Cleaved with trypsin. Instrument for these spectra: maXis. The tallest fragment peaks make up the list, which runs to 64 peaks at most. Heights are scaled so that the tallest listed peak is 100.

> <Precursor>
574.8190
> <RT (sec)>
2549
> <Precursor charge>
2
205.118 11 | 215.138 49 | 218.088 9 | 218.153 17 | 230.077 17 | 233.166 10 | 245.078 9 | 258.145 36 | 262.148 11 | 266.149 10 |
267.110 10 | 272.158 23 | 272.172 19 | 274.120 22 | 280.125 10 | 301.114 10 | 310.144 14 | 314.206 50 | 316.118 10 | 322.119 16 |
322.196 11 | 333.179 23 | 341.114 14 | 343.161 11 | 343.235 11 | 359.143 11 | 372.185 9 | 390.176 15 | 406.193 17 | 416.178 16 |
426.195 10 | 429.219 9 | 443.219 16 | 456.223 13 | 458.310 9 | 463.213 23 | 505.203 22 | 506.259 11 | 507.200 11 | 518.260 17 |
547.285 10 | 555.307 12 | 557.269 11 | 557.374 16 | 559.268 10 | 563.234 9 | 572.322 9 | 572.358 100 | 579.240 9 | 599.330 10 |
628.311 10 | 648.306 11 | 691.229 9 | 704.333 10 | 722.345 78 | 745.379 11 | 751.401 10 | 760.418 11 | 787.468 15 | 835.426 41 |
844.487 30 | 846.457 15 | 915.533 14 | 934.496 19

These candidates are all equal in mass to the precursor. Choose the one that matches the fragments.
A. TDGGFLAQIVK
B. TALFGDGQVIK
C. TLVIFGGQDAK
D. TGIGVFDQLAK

The answer is C, TLVIFGGQDAK. Looking at matched b and y ions, we get 0 for A, 0 for B, 8 for C and 2 for D.

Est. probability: 99%
Assignments: 218.15 y2; 333.18 y3; 518.26 y5; 722.35 y7; 835.43 y8; 934.50 y9; 215.14 b2; 314.21 b3; 443.22 y4-H2O; 557.27 y6-H2O; 704.33 y7-H2O; 301.11 internal GQD; 390.18 internal FGGQ